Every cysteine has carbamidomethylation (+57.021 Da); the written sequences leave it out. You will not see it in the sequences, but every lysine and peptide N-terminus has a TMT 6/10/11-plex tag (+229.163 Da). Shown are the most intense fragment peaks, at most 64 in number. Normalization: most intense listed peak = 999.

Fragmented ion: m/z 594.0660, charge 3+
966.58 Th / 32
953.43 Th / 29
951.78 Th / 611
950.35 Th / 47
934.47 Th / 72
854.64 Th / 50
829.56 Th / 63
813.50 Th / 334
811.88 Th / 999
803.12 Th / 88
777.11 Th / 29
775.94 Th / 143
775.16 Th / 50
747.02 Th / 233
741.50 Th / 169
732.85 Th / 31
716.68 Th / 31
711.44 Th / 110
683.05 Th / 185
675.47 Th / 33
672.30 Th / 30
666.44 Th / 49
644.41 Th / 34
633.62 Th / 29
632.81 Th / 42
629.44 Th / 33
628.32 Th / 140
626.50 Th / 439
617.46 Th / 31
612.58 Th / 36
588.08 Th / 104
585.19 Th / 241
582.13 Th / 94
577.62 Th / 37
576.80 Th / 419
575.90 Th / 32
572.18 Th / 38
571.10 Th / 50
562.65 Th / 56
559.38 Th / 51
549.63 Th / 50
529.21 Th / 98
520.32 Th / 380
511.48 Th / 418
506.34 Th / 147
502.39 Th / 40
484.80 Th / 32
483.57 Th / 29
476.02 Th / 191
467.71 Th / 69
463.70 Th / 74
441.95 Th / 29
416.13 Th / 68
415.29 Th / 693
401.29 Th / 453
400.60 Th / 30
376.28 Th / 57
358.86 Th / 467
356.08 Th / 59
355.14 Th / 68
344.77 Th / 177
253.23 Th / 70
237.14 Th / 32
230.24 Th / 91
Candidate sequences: {"EKIPLLVIQLR": "very high, 99%"}
PTMs: only the fixed ones; Molecular formula: C78[13C]8H152N18[15N]2O19; Intensity explained: 48%; Bond coverage: 9 of 10; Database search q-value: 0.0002; Protein: Uncharacterized protein (PAPYR_7772, A0ABQ8UHE5)
Fragment annotation: {"y4": 529.21, "y5": 628.32, "y6": 741.50, "y7": 854.64, "y8": 951.78, "y8^2+": 476.02, "y10^2+": 711.44, "b2^2+": 358.86, "b3": 829.56, "b3^2+": 415.29, "b5^2+": 520.32, "b6^2+": 576.80, "b7^2+": 626.50, "b8^2+": 683.05, "b9^2+": 747.02, "parent-H2O^3+": 588.08, "y5 M+1": 629.44}

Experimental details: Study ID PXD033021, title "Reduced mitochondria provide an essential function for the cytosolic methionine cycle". The sample is from Paratrimastix pyriformis. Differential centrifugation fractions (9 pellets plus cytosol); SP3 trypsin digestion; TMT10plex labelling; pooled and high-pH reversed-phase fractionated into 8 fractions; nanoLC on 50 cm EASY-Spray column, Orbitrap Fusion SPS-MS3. Experimental condition: material: cells; tmt channels: differential centrifugation subcellular fractions (LOPIT). The protein sample was treated with trypsin for digestion. Setup: Orbitrap Fusion, CID. MS2 resolution: low (0.5 m/z tolerance).